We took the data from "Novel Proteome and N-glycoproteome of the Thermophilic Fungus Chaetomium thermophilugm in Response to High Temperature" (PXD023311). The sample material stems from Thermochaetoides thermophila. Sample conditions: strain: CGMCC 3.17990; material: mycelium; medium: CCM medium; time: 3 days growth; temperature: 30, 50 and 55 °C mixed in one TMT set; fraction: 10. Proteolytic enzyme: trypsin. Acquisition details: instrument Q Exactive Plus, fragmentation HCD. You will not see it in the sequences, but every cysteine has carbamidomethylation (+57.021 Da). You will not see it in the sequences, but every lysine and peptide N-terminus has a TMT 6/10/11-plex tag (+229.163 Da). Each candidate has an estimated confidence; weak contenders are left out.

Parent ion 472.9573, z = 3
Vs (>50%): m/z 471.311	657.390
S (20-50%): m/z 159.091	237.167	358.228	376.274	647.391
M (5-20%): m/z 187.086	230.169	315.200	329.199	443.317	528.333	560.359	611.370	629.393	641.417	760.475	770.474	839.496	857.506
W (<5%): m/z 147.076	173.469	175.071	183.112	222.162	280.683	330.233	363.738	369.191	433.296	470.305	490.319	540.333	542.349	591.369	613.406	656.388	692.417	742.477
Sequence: QIWLSSPK
Confidence in the match: confident
Formula: C61[13C]8H111N13[15N]2O16 | Monoisotopic mass: 1415.8542 Da | Error: -2.9 ppm | Intensity explained: 82% | Cleavages seen: 7 of 7 | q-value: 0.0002 | From protein: ferroxidase (CTHT_0015430, G0S1Z8) | Position in protein: 149-156 | Protein's organism: Chaetomium thermophilum | Observed mass: 1415.850 Da | Stretches of unproven order: none
Marked peaks: 147.076 internal-SS-CO; 159.091 immonium W; 175.071 internal-SS; 230.169 cleaved tag; 237.167 y2++; 280.683 y3++; 330.233 a1; 358.228 b1; 376.274 y1; 443.317 a2; 471.311 b2; 542.349 y3-H2O; 560.359 y3; 629.393 a3; 647.391 y4; 657.390 b3; 742.477 a4; 760.475 y5; 770.474 b4; 839.496 b5-H2O; 857.506 b5